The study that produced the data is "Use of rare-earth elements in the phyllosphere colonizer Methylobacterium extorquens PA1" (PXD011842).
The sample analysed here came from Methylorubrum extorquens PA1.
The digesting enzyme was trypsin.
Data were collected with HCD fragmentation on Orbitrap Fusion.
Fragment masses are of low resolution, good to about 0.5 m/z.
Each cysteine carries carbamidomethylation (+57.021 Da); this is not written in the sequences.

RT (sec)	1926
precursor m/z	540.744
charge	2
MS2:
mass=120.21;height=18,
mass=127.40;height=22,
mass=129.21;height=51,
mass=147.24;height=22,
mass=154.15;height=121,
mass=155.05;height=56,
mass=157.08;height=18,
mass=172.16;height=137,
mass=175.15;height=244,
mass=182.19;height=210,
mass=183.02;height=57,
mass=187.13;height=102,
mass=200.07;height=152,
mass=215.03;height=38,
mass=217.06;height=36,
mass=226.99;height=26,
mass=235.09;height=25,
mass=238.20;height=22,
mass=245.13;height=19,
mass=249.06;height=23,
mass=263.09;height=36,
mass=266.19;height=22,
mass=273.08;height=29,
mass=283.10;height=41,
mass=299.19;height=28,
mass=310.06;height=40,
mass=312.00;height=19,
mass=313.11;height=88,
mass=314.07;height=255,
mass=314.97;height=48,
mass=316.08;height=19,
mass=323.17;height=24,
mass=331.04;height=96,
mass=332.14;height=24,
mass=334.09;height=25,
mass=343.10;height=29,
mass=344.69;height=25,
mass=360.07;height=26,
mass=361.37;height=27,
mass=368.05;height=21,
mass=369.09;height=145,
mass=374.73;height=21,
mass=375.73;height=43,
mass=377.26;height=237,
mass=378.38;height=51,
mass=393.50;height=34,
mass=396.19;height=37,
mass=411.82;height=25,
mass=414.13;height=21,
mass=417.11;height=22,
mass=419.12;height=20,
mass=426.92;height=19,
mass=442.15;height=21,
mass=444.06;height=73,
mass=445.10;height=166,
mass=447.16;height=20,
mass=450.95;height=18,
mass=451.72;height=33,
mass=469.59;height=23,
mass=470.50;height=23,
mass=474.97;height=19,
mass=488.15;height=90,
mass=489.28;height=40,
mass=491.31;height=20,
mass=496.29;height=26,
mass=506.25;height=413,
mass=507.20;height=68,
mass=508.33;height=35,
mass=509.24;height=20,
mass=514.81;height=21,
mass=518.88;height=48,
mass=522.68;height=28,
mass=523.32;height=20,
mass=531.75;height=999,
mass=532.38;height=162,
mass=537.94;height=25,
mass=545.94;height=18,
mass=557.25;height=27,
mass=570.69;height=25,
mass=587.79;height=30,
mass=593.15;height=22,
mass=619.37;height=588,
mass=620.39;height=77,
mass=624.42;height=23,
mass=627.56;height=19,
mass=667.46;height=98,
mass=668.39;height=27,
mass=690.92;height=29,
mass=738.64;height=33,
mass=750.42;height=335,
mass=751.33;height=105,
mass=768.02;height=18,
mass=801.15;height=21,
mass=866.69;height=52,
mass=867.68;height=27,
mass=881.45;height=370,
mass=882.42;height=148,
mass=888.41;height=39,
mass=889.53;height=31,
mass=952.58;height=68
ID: QAMMLESDR - firm
Elemental formula: C42H73N13O16S2; Share of listed intensity explained: 60%; Backbone bonds with an ion: 7 of 8; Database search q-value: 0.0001; Precursor neutral mass: 1079.473 Da; Order not fixed by the main ion series: S7-D8
Interpreted peaks:
172.16,a2
175.15,y1
182.19,b2-H2O
200.07,b2
313.11,b3-H2O
314.07,b3-NH3
377.26,y3
378.38,y3 iso1
506.25,y4
507.20,y4 iso1
531.75,precursor-H2O^2
557.25,b5-H2O
619.37,y5
620.39,y5 iso1
750.42,y6
751.33,y6 iso1
881.45,y7
882.42,y7 iso1
888.41,b8-H2O
952.58,y8